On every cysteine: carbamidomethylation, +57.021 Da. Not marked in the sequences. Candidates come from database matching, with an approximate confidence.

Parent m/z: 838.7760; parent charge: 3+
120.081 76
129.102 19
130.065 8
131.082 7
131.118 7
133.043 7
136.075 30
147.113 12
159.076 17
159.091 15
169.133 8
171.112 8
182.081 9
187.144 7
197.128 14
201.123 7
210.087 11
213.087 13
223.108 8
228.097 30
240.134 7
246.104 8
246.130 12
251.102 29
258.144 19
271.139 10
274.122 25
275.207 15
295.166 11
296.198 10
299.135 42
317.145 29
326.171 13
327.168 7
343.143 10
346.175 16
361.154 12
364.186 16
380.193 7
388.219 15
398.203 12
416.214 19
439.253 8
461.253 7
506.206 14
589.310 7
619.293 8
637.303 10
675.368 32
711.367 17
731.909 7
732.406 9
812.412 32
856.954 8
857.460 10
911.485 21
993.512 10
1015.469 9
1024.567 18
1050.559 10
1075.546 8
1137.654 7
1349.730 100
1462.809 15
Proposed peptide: ASSAVLCLSYLPDILVTGTYDKK
Posterior probability: 99%
Alternatives: nothing close
Mods: only the fixed ones
Share of listed intensity explained: 72%
Source protein: F-box/WD repeat-containing protein 9 (FBXW9, Q5XUX1)
Measured neutral mass: 2513.306 Da
Ions assigned:
120.081 76 ?
129.102 19 y1-H2O+
130.065 8 ?
131.082 7 a2+
131.118 7 ?
133.043 7 C(cam) immonium
136.075 30 Y immonium
147.113 12 y1+
159.076 17 b2+
159.091 15 ?
169.133 8 ?
171.112 8 internal AV
182.081 9 ?
187.144 7 ?
197.128 14 ?
201.123 7 internal LS
210.087 11 ?
213.087 13 internal PD
223.108 8 internal SY-CO
228.097 30 b3-H2O+
240.134 7 internal SAV-H2O
246.104 8 b3+
246.130 12 ?
251.102 29 internal SY
258.144 19 internal SAV
271.139 10 ?
274.122 25 internal LC
275.207 15 y2+
295.166 11 ?
296.198 10 ?
299.135 42 b4-H2O+
317.145 29 b4+
326.171 13 internal LPD
327.168 7 ?
343.143 10 internal CLS-H2O
346.175 16 internal LSY-H2O
361.154 12 internal CLS
364.186 16 internal LSY
380.193 7 ?
388.219 15 a5+
398.203 12 b5-H2O+
416.214 19 b5+
439.253 8 internal LPDI
461.253 7 ?
506.206 14 ?
589.310 7 ?
619.293 8 ?
637.303 10 ?
675.368 32 y12++
711.367 17 y6+
731.909 7 y13++
732.406 9 y13++ iso1
812.412 32 y7+
856.954 8 y15++
857.460 10 y15++ iso1
911.485 21 y8+
993.512 10 y17++
1015.469 9 ?
1024.567 18 y9+
1050.559 10 ?
1075.546 8 ?
1137.654 7 y10+
1349.730 100 y12+
1462.809 15 y13+

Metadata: The sample was obtained from Homo sapiens. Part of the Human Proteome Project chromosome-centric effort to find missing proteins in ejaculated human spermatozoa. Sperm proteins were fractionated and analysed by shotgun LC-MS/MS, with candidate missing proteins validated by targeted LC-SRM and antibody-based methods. Conditions of this sample: material: ejaculated spermatozoa. Cleavage enzyme: trypsin. Precursor fragmentation: HCD.